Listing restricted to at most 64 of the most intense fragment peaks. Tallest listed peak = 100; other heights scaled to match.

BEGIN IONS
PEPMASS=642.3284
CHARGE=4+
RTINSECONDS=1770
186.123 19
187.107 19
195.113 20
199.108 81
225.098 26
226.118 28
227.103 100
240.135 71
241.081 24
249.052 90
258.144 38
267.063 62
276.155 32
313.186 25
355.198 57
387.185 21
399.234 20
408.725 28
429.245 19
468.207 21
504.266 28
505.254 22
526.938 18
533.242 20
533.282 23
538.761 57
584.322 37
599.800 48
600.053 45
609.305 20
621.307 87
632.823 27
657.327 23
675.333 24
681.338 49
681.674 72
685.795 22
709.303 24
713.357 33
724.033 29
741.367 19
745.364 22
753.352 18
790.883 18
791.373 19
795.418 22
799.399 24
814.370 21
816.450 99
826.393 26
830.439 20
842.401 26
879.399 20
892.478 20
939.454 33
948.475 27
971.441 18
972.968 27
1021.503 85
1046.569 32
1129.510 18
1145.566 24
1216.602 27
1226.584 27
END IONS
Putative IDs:
1) VAPEKPPASDETKAAEEPSKVEEK 0.90
Mods: none; Formula: C110H180N28O42; Precursor mass error: +1.4 ppm; Share of listed intensity explained: 33%; Bond coverage: 9 of 23
Matched peaks:
ion	m/z
y7+	816.450
y19++	1021.503
y19+++ 13C	681.674
PEK internal	355.198
y19+++	681.338
y11-H2O++	599.800
y2-H2O+	258.144
y2+	276.155
y20+++	724.033
y4+	504.266
y7++	408.725
y18++	972.968
y11+	1216.602
PSK internal	313.186
y10+	1145.566
y22+++	799.399
PPASD internal	468.207
y3-H2O+	387.185

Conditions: Source organism: Homo sapiens. Sample conditions: material: colon mucosa biopsy (sigmoid); clinical group: ulcerative colitis (non-inflamed tissue); method: nanoLC C18, Q Exactive Plus, positive DDA, label-free. Precursor fragmentation: HCD.